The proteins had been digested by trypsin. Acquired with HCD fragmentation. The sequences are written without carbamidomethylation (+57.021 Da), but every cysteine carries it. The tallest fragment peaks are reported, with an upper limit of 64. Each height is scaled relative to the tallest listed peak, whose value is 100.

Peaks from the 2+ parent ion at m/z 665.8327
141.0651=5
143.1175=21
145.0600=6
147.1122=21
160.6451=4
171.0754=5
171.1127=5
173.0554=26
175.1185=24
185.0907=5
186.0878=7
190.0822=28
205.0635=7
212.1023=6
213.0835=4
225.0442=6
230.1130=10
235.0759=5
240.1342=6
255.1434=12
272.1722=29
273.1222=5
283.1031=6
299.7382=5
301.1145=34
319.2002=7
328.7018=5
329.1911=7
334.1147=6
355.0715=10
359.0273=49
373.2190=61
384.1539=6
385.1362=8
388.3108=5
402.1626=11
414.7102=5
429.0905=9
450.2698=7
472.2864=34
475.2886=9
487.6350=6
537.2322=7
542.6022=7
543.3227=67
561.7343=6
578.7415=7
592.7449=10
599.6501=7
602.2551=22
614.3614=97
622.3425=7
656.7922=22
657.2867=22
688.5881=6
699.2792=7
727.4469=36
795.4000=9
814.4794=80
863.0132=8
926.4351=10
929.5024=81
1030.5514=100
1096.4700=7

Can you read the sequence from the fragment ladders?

The precursor has m/z 665.8327 and charge 2+, which gives a neutral mass of 1329.651 Da.

y series, read from the C-terminus, starting from water plus a proton (19.018):
y1 175.1185: +156.1007 = R
y2 272.1722: +97.0537 = P
y3 373.2190: +101.0468 = T
y4 472.2864: +99.0674 = V
y5 543.3227: +71.0363 = A
y6 614.3614: +71.0387 = A
y7 727.4469: +113.0855 = L/I
y8 814.4794: +87.0325 = S
y9 929.5024: +115.0230 = D
y10 1030.5514: +101.0490 = T
Last y ion to whole peptide (MH+): 300.11 = possibly H + Y, or N + W

b series (read from the N-terminus; start 1.007, a proton):
b2 173.0554: +172.0481 = possibly D + G
b3 301.1145: +128.0591 = Q
b4 402.1626: +101.0481 = T

Combined: <172.0481>QTDSLAAVTPR. These steps give only the mass of each gap. I and L are not distinguished.

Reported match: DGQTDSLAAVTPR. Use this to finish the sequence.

- DG: calculated 172.048, observed 172.0481
Peptide mass: 1329.652 Da (calculated).

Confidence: high
Identified fragments: 1030.5514 -> y10+; 614.3614 -> y6+; 929.5024 -> y9+; 814.4794 -> y8+; 543.3227 -> y5+; 373.2190 -> y3+; 727.4469 -> y7+; 301.1145 -> b3+; 472.2864 -> y4+; 272.1722 -> y2+; 173.0554 -> b2+; 175.1185 -> y1+; 143.1175 -> internal AV-CO; 255.1434 -> y2-NH3+; 402.1626 -> b4+; 230.1130 -> internal QT; 385.1362 -> b4-NH3+; 186.0878 -> internal GQ; 212.1023 -> internal QT-H2O; 145.0600 -> a2+; 384.1539 -> b4-H2O+; 283.1031 -> b3-H2O+; 171.1127 -> internal AV; 273.1222 -> a3+